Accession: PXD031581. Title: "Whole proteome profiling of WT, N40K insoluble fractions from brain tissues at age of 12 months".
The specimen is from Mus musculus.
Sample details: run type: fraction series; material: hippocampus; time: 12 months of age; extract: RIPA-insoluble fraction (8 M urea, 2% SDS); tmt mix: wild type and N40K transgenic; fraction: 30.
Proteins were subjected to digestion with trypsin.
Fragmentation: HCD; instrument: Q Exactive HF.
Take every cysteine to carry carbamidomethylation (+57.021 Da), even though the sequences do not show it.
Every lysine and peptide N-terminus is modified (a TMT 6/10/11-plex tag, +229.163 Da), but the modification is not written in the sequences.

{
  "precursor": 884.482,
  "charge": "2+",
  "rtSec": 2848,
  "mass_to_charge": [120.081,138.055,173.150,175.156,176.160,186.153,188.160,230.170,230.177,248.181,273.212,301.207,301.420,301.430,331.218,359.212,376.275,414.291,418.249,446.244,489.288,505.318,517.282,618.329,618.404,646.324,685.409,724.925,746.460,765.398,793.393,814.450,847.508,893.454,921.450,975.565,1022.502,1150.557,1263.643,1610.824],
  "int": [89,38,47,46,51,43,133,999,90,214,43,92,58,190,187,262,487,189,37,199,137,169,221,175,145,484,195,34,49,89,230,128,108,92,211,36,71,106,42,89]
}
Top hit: ESAEFQTQLEK (very strong)
Molecular formula: C72[13C]8H128N16[15N]2O26
Monoisotopic mass: 1766.9456 Da
Species: Mus musculus
Observed mass: 1766.949 Da
Stretches of unproven order: none
Peak labels: 120.081 is imm F; 230.170 is tag ion; 331.218 is a1; 359.212 is b1; 376.275 is y1; 418.249 is a2; 446.244 is b2; 489.288 is a3; 505.318 is y2; 517.282 is b3; 618.329 is a4; 618.404 is y3; 646.324 is b4; 746.460 is y4; 765.398 is a5; 793.393 is b5; 847.508 is y5; 893.454 is a6; 921.450 is b6; 975.565 is y6; 1022.502 is b7; 1150.557 is b8; 1263.643 is b9